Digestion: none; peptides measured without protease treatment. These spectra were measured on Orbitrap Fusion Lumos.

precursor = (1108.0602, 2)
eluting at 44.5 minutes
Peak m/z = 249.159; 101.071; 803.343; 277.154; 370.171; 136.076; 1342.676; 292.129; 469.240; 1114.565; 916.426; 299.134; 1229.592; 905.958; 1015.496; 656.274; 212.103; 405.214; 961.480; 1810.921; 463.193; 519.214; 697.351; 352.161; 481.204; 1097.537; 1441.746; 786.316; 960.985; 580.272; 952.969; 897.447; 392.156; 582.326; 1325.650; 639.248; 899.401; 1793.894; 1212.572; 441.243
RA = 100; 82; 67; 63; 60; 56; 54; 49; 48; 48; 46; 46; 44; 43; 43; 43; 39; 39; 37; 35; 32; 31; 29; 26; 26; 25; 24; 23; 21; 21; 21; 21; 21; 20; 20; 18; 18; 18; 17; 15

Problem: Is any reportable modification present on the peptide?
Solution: Negative.

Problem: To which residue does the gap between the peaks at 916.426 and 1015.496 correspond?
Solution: The residue matching the gap of 99.070 is valine (V), residue mass 99.068.

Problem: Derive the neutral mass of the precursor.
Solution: The expression (m/z − 1.00728) × 2 evaluates to 2214.106 Da.

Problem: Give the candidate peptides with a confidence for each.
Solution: IYQPNSAVLDVVIFHRDDN
Match confidence: 99%

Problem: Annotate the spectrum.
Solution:
101.071 → imm. Q
136.076 → imm. Y
212.103 → internal PN
249.159 → a2
277.154 → b2
292.129 → internal YQ
299.134 → internal PNS
370.171 → internal PNSA
405.214 → b3
469.240 → internal PNSAV
519.214 → y4
582.326 → internal PNSAVL
639.248 → y5-NH3
656.274 → y5
786.316 → y6-NH3
803.343 → y6
897.447 → y16-NH3^2
899.401 → y7-NH3
905.958 → y16^2
916.426 → y7
960.985 → y17-H2O^2
961.480 → y17-NH3^2
1015.496 → y8
1097.537 → y9-NH3
1114.565 → y9
1212.572 → y10-NH3
1229.592 → y10
1325.650 → y11-NH3
1342.676 → y11
1441.746 → y12
1793.894 → y16-NH3
1810.921 → y16

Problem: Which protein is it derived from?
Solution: Allergen Cr-PI (LOC103514781, A0A1S4EI64), residues 995 to 1013.

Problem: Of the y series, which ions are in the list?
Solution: y4, y5, y6, y7, y8, y9, y10, y11, y12 and y16.